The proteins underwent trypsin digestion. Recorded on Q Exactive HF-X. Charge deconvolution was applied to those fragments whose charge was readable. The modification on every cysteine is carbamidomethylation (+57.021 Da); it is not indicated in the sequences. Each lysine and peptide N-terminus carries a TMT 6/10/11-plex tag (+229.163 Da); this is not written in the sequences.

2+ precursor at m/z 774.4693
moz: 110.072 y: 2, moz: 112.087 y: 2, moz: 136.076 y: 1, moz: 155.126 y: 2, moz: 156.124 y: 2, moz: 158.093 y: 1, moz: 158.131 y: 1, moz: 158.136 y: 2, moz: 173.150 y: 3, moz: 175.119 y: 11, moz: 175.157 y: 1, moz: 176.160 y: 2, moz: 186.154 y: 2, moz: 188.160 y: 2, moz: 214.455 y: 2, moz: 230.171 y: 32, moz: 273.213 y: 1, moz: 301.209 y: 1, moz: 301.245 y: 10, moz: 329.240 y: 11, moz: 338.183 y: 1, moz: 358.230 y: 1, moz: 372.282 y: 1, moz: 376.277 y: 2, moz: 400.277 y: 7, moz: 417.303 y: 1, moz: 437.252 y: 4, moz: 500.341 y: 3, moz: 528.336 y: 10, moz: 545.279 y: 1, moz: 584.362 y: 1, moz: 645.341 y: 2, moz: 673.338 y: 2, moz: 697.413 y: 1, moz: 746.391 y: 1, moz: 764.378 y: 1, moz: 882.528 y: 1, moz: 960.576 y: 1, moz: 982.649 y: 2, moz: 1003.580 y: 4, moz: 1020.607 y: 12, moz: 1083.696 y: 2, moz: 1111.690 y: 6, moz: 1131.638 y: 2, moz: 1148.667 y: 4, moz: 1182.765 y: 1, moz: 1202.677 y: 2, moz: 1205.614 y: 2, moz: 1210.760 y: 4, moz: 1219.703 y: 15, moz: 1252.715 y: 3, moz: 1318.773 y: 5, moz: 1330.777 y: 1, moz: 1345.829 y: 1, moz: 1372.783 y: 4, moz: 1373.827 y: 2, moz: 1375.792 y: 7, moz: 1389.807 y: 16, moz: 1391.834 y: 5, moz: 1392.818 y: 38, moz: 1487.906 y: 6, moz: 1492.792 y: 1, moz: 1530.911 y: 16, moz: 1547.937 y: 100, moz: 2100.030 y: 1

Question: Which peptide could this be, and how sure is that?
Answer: VAQPKEVYR
How sure: near certain, 99%

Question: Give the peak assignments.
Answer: R-17 immonium = 112.087; Y immonium = 136.076; y1-17 = 158.093; y1 = 175.119; whole tag = 230.171; a1 = 301.245; b1 = 329.240; y2 = 338.183; a2 = 372.282; b2 = 400.277; y3 = 437.252; a3 = 500.341; b3 = 528.336; int. PKE = 584.362; b5 = 982.649; y6-17 = 1003.580; y6 = 1020.607; a6 = 1083.696; b6 = 1111.690; y7-17 = 1131.638; y7 = 1148.667; a7 = 1182.765; y8-17 = 1202.677; b7 = 1210.760; y8 = 1219.703; a8 = 1345.829; b8 = 1373.827; parent = 1547.937

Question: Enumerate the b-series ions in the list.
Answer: b1, b2, b3, b5, b6, b7 and b8.

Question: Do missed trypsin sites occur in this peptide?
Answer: The sequence shows 1: after K5.

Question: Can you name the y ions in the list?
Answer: y1, y2, y3, y6, y7 and y8.

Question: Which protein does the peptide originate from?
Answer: Heterogeneous nuclear ribonucleoprotein D-like (HNRNPDL, O14979), residues 307 to 315.